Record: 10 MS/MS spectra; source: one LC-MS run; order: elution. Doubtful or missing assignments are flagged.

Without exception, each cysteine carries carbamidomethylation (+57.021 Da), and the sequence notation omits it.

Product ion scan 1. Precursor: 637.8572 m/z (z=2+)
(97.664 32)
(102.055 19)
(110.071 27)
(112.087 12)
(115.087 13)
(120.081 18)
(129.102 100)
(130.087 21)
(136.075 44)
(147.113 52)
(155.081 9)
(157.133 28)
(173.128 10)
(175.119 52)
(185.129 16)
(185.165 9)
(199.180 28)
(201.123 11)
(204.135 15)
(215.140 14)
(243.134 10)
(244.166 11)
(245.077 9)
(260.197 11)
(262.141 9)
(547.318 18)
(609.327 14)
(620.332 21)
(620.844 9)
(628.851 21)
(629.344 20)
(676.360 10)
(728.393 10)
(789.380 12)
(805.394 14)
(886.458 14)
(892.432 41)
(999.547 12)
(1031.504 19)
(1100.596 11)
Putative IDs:
1. LLRSEEASLTR, confident
Modified residues: none | Theoretical neutral mass: 1273.6990 Da | Mass error: +0.7 ppm | Measured neutral mass: 1273.700 Da
Marked peaks: 102.06 is Imm-E | 112.09 is Imm-R-17 | 175.12 is y1 | 199.18 is a2 | 547.32 is y5 | 628.85 is precursor-18^2 | 629.34 is precursor-17^2 | 676.36 is y6 | 728.39 is b6 | 805.39 is y7 | 886.46 is b8 | 892.43 is y8 | 999.55 is b9 | 1031.50 is y9-17 | 1100.60 is b10

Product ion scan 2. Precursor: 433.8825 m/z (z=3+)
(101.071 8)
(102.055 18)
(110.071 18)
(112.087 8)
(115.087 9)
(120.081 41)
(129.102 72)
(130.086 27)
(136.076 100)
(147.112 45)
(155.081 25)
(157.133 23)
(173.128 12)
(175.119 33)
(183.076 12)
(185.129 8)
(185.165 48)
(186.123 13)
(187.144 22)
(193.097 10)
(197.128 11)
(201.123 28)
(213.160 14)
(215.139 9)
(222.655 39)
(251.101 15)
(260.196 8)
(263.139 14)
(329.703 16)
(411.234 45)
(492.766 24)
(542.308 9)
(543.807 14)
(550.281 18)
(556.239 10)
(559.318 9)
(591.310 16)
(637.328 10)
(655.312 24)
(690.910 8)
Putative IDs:
1. EADYYVDLRR, confident
Modified residues: none | Theoretical neutral mass: 1298.6255 Da | Mass error: +0.1 ppm | Measured neutral mass: 1298.626 Da
Marked peaks: 102.06 is a1 | 112.09 is Imm-R-17 | 136.08 is Imm-Y | 175.12 is y1 | 183.08 is b2-18 | 222.66 is y3^2 | 329.70 is y5^2 | 411.23 is y6^2 | 492.77 is y7^2 | 542.31 is y4-17 | 550.28 is y8^2

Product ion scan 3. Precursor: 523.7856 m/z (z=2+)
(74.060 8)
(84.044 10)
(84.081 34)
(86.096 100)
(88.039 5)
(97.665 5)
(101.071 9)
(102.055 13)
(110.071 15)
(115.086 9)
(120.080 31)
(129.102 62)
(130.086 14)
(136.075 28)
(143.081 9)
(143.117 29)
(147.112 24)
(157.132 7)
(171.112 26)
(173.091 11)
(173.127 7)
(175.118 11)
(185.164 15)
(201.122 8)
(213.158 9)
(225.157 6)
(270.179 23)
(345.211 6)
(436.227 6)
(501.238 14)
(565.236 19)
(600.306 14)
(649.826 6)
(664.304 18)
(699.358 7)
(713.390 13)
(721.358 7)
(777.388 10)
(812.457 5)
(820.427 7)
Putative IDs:
1. GIVLVGM(+15.99)GER, confident
Modified residues: oxidation on M7 | Theoretical neutral mass: 1045.5590 Da | Mass error: -2.3 ppm | Measured neutral mass: 1045.557 Da
Marked peaks: 84.04 is Imm-E-18 | 86.10 is Imm-L/I | 102.06 is Imm-E | 143.12 is a2 | 171.11 is b2 | 175.12 is y1 | 270.18 is b3 | 501.24 is y5-64 | 565.24 is y5 | 600.31 is y6-64 | 664.30 is y6 | 713.39 is y7-64 | 777.39 is y7 | 812.46 is y8-64

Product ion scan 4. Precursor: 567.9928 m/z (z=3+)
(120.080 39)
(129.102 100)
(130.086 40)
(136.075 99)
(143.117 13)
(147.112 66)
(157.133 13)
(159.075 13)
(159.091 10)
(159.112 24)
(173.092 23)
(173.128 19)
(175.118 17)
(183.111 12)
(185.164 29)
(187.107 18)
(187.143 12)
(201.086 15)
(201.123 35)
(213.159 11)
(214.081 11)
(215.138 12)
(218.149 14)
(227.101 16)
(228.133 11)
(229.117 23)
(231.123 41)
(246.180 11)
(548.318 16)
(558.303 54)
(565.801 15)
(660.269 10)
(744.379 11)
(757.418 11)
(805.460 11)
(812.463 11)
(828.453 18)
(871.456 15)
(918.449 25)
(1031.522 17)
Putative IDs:
1. KHPEATIIHNLITSK, possible
Measured neutral mass: 1700.957 Da
Marked peaks: 129.10 is y1-18 | 130.09 is y1-17 | 147.11 is y1 | 812.46 is y7

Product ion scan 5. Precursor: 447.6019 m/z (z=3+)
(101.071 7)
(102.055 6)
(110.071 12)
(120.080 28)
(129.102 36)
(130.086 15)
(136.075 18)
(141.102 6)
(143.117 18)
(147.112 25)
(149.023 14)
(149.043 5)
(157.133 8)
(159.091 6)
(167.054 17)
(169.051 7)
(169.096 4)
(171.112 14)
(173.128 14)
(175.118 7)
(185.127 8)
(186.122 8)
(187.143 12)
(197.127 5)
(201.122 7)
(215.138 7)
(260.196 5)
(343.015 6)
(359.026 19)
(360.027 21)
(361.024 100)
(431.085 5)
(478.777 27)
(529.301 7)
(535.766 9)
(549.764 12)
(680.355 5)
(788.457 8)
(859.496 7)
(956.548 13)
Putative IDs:
1. VALTPAGVRELSK, confident
Modified residues: none | Theoretical neutral mass: 1339.7823 Da | Mass error: +1.1 ppm | Measured neutral mass: 1339.784 Da
Marked peaks: 102.06 is Imm-E | 129.10 is y1-18 | 130.09 is y1-17 | 143.12 is a2 | 147.11 is y1 | 171.11 is b2 | 478.78 is y9^2 | 529.30 is y10^2 | 788.46 is y7 | 859.50 is y8 | 956.55 is y9

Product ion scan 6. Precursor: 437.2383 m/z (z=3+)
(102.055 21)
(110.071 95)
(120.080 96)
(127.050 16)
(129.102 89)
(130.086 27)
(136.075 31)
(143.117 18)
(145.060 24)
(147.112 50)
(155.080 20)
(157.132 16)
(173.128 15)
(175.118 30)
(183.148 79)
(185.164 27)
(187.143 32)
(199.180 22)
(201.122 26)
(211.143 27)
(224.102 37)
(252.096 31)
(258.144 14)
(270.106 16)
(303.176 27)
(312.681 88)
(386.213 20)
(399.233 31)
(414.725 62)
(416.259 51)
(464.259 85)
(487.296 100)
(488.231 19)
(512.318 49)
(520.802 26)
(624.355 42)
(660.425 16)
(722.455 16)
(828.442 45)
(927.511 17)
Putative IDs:
1. DGPIVGFHAIGAR, confident
Modified residues: none | Theoretical neutral mass: 1308.6939 Da | Mass error: -0.6 ppm | Measured neutral mass: 1308.693 Da
Marked peaks: 110.07 is Imm-H | 120.08 is Imm-F | 145.06 is a2 | 155.08 is internal GP | 175.12 is y1 | 183.15 is internal PI-28 | 211.14 is internal PI | 252.10 is b3-18 | 270.11 is b3 | 303.18 is y3 | 312.68 is y6^2 | 386.21 is y7^2 | 399.23 is y4-17 | 414.73 is y8^2 | 416.26 is y4 | 464.26 is y9^2 | 487.30 is y5 | 520.80 is y10^2 | 624.36 is y6 | 828.44 is y8 | 927.51 is y9

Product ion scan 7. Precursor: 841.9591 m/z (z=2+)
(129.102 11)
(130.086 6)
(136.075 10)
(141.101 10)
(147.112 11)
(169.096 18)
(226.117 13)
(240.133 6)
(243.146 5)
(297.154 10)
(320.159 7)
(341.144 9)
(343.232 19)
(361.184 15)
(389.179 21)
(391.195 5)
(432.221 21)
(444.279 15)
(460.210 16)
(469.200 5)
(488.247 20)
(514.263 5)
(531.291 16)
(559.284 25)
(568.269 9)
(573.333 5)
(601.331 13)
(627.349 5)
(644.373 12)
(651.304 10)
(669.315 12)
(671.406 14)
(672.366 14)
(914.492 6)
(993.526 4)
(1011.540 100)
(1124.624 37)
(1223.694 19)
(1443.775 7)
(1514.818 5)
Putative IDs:
1. APAGYVLPAGDGAVTPVK, confident
Modified residues: none | Theoretical neutral mass: 1681.9039 Da | Mass error: -0.2 ppm | Measured neutral mass: 1681.904 Da
Marked peaks: 129.10 is y1-18 | 130.09 is y1-17 | 136.08 is Imm-Y | 141.10 is a2 | 147.11 is y1 | 169.10 is b2 | 226.12 is internal PAG | 240.13 is b3 | 297.15 is b4 | 320.16 is internal GYV | 341.14 is internal PAGD | 343.23 is y3 | 389.18 is internal PAGY | 391.20 is internal AGYV | 444.28 is y4 | 469.20 is internal PAGDGA | 488.25 is internal PAGYV | 531.29 is a6 | 559.28 is b6 | 601.33 is internal PAGYVL | 644.37 is a7 | 671.41 is y7 | 672.37 is b7 | 914.49 is y10 | 993.53 is y11-18 | 1011.54 is y11 | 1124.62 is y12 | 1223.69 is y13 | 1443.78 is y15 | 1514.82 is y16

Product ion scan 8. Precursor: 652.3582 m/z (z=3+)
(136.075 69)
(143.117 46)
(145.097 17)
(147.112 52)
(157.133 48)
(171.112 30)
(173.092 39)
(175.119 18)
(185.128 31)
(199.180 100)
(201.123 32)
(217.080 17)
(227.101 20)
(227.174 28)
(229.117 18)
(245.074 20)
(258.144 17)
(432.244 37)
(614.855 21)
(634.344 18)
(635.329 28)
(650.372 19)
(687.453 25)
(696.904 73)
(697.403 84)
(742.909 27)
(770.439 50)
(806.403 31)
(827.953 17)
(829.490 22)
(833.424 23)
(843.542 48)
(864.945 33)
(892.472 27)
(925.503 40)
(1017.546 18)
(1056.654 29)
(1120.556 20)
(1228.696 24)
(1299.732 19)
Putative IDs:
1. LLDEGQAGDNVGVLLRGTK, probable
Modified residues: none | Theoretical neutral mass: 1954.0484 Da | Mass error: +2.3 ppm | Measured neutral mass: 1954.053 Da
Marked peaks: 147.11 is y1 | 199.18 is a2 | 227.17 is b2 | 614.86 is y12^2 | 650.37 is y13^2 | 687.45 is y6 | 742.91 is y15^2 | 843.54 is y8 | 864.95 is y17^2 | 1056.65 is y10 | 1228.70 is y12 | 1299.73 is y13

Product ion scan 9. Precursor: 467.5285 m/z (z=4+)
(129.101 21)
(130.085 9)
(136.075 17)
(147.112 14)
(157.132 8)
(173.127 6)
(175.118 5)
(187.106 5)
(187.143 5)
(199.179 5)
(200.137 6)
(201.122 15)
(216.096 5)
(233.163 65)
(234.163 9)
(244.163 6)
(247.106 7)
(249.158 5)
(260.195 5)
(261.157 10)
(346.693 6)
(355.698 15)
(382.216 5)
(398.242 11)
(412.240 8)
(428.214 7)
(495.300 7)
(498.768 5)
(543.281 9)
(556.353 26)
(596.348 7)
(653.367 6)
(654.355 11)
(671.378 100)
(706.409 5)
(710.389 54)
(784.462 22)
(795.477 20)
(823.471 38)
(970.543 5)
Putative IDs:
1. FIPRQITNLIDGVRPK, probable
Modified residues: none | Theoretical neutral mass: 1866.0840 Da | Mass error: +0.5 ppm | Measured neutral mass: 1866.085 Da
Marked peaks: 129.10 is y1-18 | 130.09 is y1-17 | 147.11 is y1 | 216.10 is internal TN | 233.16 is a2 | 244.16 is y2 | 261.16 is b2 | 382.22 is internal PRQ | 495.30 is internal IPRQ | 556.35 is y5 | 596.35 is internal PRQIT | 653.37 is y6-18 | 654.36 is y6-17 | 671.38 is y6 | 710.39 is internal PRQITN | 784.46 is y7 | 970.54 is b8

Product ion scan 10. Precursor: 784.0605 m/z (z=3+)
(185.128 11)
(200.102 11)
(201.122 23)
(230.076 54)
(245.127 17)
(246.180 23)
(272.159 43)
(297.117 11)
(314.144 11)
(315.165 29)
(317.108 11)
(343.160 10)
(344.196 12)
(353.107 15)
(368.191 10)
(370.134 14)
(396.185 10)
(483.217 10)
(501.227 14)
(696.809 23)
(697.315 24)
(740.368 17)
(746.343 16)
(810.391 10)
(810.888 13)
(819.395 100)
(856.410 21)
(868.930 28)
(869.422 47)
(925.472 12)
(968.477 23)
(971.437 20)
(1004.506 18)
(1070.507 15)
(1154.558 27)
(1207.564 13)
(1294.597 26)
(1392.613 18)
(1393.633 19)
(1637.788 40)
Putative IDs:
1. GGDISAIVPFVSHVDHTEQDVK, confident
Modified residues: none | Theoretical neutral mass: 2349.1601 Da | Mass error: -0.2 ppm | Measured neutral mass: 2349.160 Da
Marked peaks: 185.13 is internal AI | 201.12 is internal IS | 230.08 is b3 | 245.13 is internal PF | 246.18 is y2 | 272.16 is internal ISA | 315.17 is a4 | 343.16 is b4 | 344.20 is internal VPF | 483.22 is b6-18 | 501.23 is b6 | 810.39 is y14-18^2 | 810.89 is y14-17^2 | 819.40 is y14^2 | 856.41 is y7 | 868.93 is y15^2 | 925.47 is y16^2 | 971.44 is y8 | 1004.51 is y18^2 | 1070.51 is y9 | 1207.56 is y10 | 1294.60 is y11 | 1637.79 is y14

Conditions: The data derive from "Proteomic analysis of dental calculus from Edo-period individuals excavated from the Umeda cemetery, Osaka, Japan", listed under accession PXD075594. The sample: organism: Homo sapiens; material: dental calculus (archaeological). The digest was prepared with trypsin. MS/MS on Q Exactive Plus, fragmentation by HCD.